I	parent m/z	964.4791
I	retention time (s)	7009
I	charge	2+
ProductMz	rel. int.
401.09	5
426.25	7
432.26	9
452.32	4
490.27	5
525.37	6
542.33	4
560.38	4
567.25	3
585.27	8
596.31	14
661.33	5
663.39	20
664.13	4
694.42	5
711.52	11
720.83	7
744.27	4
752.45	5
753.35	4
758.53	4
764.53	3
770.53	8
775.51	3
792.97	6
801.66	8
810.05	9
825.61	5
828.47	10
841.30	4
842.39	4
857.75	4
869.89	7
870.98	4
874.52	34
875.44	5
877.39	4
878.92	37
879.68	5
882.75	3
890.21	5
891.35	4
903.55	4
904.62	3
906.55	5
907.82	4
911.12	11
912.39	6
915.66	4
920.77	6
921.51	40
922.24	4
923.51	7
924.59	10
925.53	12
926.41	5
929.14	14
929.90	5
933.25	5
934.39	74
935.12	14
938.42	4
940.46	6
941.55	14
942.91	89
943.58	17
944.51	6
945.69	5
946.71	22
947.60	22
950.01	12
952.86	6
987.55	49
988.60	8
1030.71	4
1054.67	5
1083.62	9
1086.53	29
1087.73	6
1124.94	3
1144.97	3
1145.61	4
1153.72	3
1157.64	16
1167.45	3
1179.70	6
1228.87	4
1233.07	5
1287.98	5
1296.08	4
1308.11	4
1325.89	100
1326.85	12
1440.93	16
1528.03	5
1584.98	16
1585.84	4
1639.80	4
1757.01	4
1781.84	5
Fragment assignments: y4 at 426.25, y5 at 525.37, y6 at 596.31, y7 at 711.52, y8 at 874.52, y9 at 987.55, y10 at 1086.53, y11 at 1157.64, y12 at 1228.87, y13 at 1325.89, y13^2+ at 663.39, y14 at 1440.93, y15^2+ at 764.53, y16 at 1584.98, y17^2+ at 828.47, y18 at 1757.01, y18^2+ at 878.92, b10 at 941.55, b11 at 1054.67, b16 at 1639.80, b18 at 1781.84, y7-NH3 at 694.42, b6-H2O at 585.27, b10-H2O at 923.51, b10-NH3 at 924.59, y8 M+1 at 875.44, y9 M+1 at 988.60, y10 M+1 at 1087.73, y13 M+1 at 1326.85, y16 M+1 at 1585.84
Proposed sequence: (+43.01)-QTAGSDPAAVIYDAVHAAK 0.90
Calculated monoisotopic mass: 1926.9436 Da
Error: +0.0 ppm
Intensity explained: 43%
Cleavages seen: 17 of 18
From protein: Signal recognition particle receptor FtsY (ftsY, P51835)
Location: 181-199
Taxon: Bacillus subtilis
Order not shown by the fragments: none

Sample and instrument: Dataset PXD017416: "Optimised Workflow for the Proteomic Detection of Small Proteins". The sample derives from Bacillus subtilis subsp. subtilis str. 168. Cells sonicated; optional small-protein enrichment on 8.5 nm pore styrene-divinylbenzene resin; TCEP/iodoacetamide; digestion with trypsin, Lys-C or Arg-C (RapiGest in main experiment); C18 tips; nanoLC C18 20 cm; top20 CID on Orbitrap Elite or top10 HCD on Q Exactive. Recorded for this sample: strain: 168 trp+; material: cells; extract: Lys-C digest; method: LTQ Orbitrap Elite, CID. Digestion enzyme: trypsin. Acquired with CID fragmentation. Expect fragment mass errors of up to 0.5 m/z.